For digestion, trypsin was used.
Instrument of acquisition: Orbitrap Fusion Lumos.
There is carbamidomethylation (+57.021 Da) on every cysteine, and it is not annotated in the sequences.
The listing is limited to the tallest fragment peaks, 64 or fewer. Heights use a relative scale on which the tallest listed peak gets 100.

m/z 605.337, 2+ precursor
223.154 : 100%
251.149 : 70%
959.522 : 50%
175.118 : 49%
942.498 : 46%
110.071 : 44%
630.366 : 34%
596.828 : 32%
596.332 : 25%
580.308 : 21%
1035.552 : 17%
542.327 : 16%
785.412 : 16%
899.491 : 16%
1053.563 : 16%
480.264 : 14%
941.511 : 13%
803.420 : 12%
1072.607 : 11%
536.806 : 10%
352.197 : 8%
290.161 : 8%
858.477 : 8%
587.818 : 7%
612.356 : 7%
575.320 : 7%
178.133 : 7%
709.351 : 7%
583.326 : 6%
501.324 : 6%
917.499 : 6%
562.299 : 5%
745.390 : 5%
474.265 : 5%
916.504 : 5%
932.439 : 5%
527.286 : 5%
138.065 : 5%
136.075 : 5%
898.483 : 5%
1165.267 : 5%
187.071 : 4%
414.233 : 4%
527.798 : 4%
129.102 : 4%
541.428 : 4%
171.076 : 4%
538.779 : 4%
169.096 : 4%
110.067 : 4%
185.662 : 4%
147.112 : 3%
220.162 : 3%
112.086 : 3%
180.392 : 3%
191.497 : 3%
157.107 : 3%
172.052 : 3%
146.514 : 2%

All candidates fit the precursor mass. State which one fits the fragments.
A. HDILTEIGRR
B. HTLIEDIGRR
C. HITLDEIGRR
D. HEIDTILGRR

Choice C (HITLDEIGRR).

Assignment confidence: confident, 99%
Explained peaks: 175.12 = y1 | 501.32 = y4 | 630.37 = y5 | 745.39 = y6 | 858.48 = y7 | 959.52 = y8 | 480.26 = y8^2 | 1072.61 = y9 | 536.81 = y9^2 | 251.15 = b2 | 352.20 = b3 | 580.31 = b5 | 709.35 = b6 | 1035.55 = b9 | 157.11 = y1-H2O | 612.36 = y5-H2O | 941.51 = y8-H2O | 942.50 = y8-NH3 | 527.80 = y9-H2O^2 | 562.30 = b5-H2O | 223.15 = a2 | 596.33 = precursor-H2O^2 | 596.83 = precursor-NH3^2 | 110.07 = imm. H | 112.09 = imm. R-NH3